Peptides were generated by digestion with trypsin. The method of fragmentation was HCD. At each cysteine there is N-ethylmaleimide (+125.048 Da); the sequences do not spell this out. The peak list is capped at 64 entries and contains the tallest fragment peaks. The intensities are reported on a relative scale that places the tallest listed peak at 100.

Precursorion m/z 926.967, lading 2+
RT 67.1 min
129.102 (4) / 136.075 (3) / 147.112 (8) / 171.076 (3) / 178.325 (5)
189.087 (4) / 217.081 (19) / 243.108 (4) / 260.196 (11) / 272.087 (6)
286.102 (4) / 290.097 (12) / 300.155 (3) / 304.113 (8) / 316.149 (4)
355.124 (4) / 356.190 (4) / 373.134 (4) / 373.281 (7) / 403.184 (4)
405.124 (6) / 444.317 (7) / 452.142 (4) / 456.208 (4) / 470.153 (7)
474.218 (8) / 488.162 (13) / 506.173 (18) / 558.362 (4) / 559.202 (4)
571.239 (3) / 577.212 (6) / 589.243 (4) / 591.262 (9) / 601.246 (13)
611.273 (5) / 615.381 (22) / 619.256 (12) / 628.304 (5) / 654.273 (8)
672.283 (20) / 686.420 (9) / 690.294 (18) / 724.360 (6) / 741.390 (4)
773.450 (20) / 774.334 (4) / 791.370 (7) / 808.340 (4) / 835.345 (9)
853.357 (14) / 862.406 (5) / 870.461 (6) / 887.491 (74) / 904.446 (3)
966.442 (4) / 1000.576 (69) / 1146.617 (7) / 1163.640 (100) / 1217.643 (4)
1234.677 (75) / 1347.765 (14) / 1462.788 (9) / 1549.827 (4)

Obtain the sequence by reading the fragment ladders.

The 2+ precursor at m/z 926.967 corresponds to a neutral mass of 1851.919 Da.

The y ions, taken from the C-terminus, build up from water plus a proton (19.018):
y1 147.112: +128.094 = K
y2 260.196: +113.084 = L/I
y3 373.281: +113.085 = L/I
y4 444.317: +71.036 = A
y5 558.362: +114.045 = N
y6 615.381: +57.019 = G
y7 686.420: +71.039 = A
y8 773.450: +87.030 = S
y9 887.491: +114.041 = N
y10 1000.576: +113.085 = L/I
y11 1163.640: +163.064 = Y
y12 1234.677: +71.037 = A
y13 1347.765: +113.088 = L/I
y14 1462.788: +115.023 = D
y15 1549.827: +87.039 = S
From the end of the y ladder to the whole peptide (MH+): 303.10 = a gap (residues unknown)

b-ion ladder, read starting at the N-terminus, from a single proton (1.007):
b2 217.081: +216.074 = a gap (could be D + T, or E + S, in either order)
b3 304.113: +87.032 = S
b5 506.173: +202.060 = a gap (could be A + M, or D + S, in either order)
b6 619.256: +113.083 = L/I
b7 690.294: +71.038 = A
b8 853.357: +163.063 = Y
b9 966.442: +113.085 = L/I

Together the steps give <gap 216.074>SSDLAYLNSAGNALLK, with each open stretch written as its mass. Leu and Ile weigh the same, so both are written L.

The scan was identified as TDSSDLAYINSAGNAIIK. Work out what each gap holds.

Gap 216.074 -> TD (216.075)
The peptide's calculated mass is 1851.921 Da.

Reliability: 0.99
Labelled peaks: y1 = 147.112, y2 = 260.196, y3 = 373.281, y4 = 444.317, y5 = 558.362, y6 = 615.381, y7 = 686.420, y8 = 773.450, y9 = 887.491, y10 = 1000.576, y11 = 1163.640, y12 = 1234.677, y13 = 1347.765, y14 = 1462.788, y15 = 1549.827, b2 = 217.081, b3 = 304.113, b5 = 506.173, b6 = 619.256, b7 = 690.294, b8 = 853.357, b9 = 966.442, y1-H2O = 129.102, y9-NH3 = 870.461, y11-NH3 = 1146.617, y12-NH3 = 1217.643, b3-H2O = 286.102, b4-H2O = 373.134, b5-H2O = 488.162, b6-H2O = 601.246, b7-H2O = 672.283, b8-H2O = 835.345, a2 = 189.087, a6 = 591.262, internal AGN = 243.108, internal DSS-H2O = 272.087, internal DSS = 290.097, internal DLA = 300.155, internal SDL = 316.149, internal GNAI = 356.190, internal SSDL = 403.184, internal DSSD = 405.124, Y immonium = 136.075